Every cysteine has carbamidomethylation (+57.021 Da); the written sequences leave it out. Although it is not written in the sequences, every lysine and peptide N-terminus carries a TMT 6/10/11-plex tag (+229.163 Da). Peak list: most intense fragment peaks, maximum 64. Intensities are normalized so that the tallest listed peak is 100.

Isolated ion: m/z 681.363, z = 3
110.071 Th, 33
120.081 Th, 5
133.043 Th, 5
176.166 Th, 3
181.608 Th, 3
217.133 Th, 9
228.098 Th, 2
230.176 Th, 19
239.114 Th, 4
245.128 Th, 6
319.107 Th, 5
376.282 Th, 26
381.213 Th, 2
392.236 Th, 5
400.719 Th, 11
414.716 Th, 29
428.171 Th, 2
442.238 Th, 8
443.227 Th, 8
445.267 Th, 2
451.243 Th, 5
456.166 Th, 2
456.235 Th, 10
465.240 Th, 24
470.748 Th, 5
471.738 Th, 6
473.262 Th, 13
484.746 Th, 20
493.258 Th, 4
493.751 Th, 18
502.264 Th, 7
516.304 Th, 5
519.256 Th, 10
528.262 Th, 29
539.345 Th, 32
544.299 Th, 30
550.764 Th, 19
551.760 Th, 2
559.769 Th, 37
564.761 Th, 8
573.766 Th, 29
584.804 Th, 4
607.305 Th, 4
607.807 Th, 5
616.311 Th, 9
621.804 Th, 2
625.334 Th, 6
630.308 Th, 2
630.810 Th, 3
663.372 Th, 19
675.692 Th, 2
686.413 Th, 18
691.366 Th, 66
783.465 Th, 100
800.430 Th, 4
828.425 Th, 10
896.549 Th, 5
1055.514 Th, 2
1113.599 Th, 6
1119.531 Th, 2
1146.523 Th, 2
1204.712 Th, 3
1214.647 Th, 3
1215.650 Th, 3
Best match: GGEAFHTGCIPFYK (secure)
Modifications: only the fixed ones | Backbone bonds with an ion: 11 of 13 | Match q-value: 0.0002 | Protein: Ribonucleoside-diphosphate reductase 1 subunit alpha (nrdA, P00452) | Neutral mass: 2041.067 Da | Stretches of unproven order: G1-E3
Peak labels: 783.465 (y4+); 691.366 (b5+); 110.071 (H immonium); 539.345 (y2+); 544.299 (b4+); 573.766 (b9++); 414.716 (b6++); 376.282 (y1+); 465.240 (b7++); 484.746 (b8-H2O++); 663.372 (a5+); 686.413 (y3+); 493.751 (b8++); 473.262 (b3+); 828.425 (b6+); 456.235 (b7-H2O++); 217.133 (int(PF-CO)); 564.761 (b9-H2O++); 245.128 (int(PF)); 1113.599 (y7+); 392.236 (y4++); 516.304 (a4+); 896.549 (y5+); 319.107 (int(TGC)); 120.081 (F immonium); 133.043 (C(cam) immonium); 800.430 (a6+); 239.114 (int(HT)); 1215.650 (y8+ 13C); 1214.647 (y8+); 1146.523 (b9+); 456.166 (int(HTGC)); 445.267 (a3+); 675.692 (parent-NH3+++); 630.308 (b10++)

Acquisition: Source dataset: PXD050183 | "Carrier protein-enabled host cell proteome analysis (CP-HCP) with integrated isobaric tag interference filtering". Sample source (organism): Escherichia coli. DH5-alpha E. coli grown in LB, lysed, trypsin-digested, TMT-labelled and multiplexed with varying carrier proteome and BSA; analysed on Orbitrap Fusion by data-dependent MS2 or SPS-MS3 with real-time search. Conditions of this sample: strain: DH5-alpha; material: cell lysate digest; medium: LB broth. Cleavage enzyme: trypsin. Instrument: Orbitrap Fusion; fragmentation: HCD.